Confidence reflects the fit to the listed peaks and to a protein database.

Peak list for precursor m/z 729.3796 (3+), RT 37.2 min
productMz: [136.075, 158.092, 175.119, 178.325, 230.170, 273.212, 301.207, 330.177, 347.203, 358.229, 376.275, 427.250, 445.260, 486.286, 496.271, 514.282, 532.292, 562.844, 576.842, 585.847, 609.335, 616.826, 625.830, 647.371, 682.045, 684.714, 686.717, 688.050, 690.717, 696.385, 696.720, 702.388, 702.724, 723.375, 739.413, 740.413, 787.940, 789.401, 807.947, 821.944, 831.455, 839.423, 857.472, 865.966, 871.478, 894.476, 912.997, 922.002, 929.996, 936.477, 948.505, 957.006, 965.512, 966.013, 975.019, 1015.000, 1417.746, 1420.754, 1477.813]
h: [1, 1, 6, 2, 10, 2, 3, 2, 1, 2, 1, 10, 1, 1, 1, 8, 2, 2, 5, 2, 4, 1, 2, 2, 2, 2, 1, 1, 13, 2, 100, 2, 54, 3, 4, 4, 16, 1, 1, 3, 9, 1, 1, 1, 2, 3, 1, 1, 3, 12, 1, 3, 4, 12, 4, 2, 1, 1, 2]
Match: (tmt)-AGSS(ph)PPSK(tmt)PTEYVTAR
Match probability: 0.70
Lower-ranked matches: (tmt)-AGS(ph)SPPSK(tmt)PTEYVTAR (0.25)
Too few site-determining ions to place the modification firmly.
Neutral mass: 2185.117 Da
Peaks accounted for (first sequence): 136.075 (imm. Y), 158.092 (y1-NH3), 175.119 (y1), 230.170 (whole tag), 273.212 (a1), 301.207 (b1), 330.177 (y3-NH3), 347.203 (y3), 358.229 (b2), 427.250 (b3-H2O), 445.260 (b3), 514.282 (b4-H3PO4), 576.842 (b8-H3PO4++), 609.335 (y5), 616.826 (b8-H2O++), 625.830 (b8++), 647.371 (y9++), 696.720 (prec-H3PO4+++), 723.375 (prec-H2O+++), 739.413 (y11++), 740.413 (b11-H3PO4++), 787.940 (y12++), 789.401 (b11++), 821.944 (b12-H3PO4++), 839.423 (y7), 865.966 (y14-H3PO4++), 871.478 (b13-H3PO4++), 894.476 (y15-H3PO4++), 922.002 (b14-H3PO4++), 936.477 (y8), 1477.813 (y11)

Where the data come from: This sample is of Mus musculus origin. Sample conditions: strain: C57BL/6J; material: quadriceps muscle; extract: TiO2 phosphopeptide enrichment (acetyl-lysine flow-through); sex: female; mixed groups: young, aged, aged + Corylin, pooled reference. Digestion was done with trypsin. The instrument in this experiment was Orbitrap Fusion Lumos.